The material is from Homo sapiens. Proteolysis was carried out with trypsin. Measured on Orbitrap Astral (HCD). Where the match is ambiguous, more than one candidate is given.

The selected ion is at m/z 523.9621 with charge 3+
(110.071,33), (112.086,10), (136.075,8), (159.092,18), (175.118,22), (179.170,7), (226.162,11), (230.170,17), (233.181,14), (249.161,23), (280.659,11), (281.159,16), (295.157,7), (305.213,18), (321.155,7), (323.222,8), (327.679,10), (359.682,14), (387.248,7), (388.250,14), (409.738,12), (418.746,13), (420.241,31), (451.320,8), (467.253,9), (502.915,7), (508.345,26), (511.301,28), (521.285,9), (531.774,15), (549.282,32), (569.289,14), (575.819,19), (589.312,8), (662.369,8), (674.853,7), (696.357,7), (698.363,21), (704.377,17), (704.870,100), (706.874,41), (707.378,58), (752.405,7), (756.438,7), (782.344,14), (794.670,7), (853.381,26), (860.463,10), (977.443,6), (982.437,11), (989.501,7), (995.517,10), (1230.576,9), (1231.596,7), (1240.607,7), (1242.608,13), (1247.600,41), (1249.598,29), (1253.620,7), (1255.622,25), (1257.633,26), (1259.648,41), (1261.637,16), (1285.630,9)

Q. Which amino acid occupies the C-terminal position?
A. K = lysine.

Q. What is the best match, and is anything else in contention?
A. (tmtpro)-DELRDEGK(tmtpro) - 0.99

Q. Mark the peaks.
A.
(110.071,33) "unknown", (112.086,10) "immonium R-17", (136.075,8) "unknown", (159.092,18) "unknown", (175.118,22) "unknown", (179.170,7) "unknown", (226.162,11) "y1^2", (230.170,17) "unknown", (233.181,14) "unknown", (249.161,23) "unknown", (280.659,11) "unknown", (281.159,16) "unknown", (295.157,7) "unknown", (305.213,18) "tag ion", (321.155,7) "unknown", (323.222,8) "unknown", (327.679,10) "unknown", (359.682,14) "unknown", (387.248,7) "unknown", (388.250,14) "unknown", (409.738,12) "b4^2", (418.746,13) "unknown", (420.241,31) "b1", (451.320,8) "y1", (467.253,9) "b5^2", (502.915,7) "unknown", (508.345,26) "y2", (511.301,28) "y6^2", (521.285,9) "a2", (531.774,15) "b6^2", (549.282,32) "b2", (569.289,14) "unknown", (575.819,19) "y7^2", (589.312,8) "unknown", (662.369,8) "b3", (674.853,7) "unknown", (696.357,7) "unknown", (698.363,21) "unknown", (704.377,17) "unknown", (704.870,100) "unknown", (706.874,41) "unknown", (707.378,58) "unknown", (752.405,7) "y4", (756.438,7) "unknown", (782.344,14) "unknown", (794.670,7) "unknown", (853.381,26) "unknown", (860.463,10) "unknown", (977.443,6) "unknown", (982.437,11) "unknown", (989.501,7) "unknown", (995.517,10) "unknown", (1230.576,9) "unknown", (1231.596,7) "unknown", (1240.607,7) "unknown", (1242.608,13) "unknown", (1247.600,41) "unknown", (1249.598,29) "unknown", (1253.620,7) "unknown", (1255.622,25) "unknown", (1257.633,26) "unknown", (1259.648,41) "unknown", (1261.637,16) "unknown", (1285.630,9) "unknown"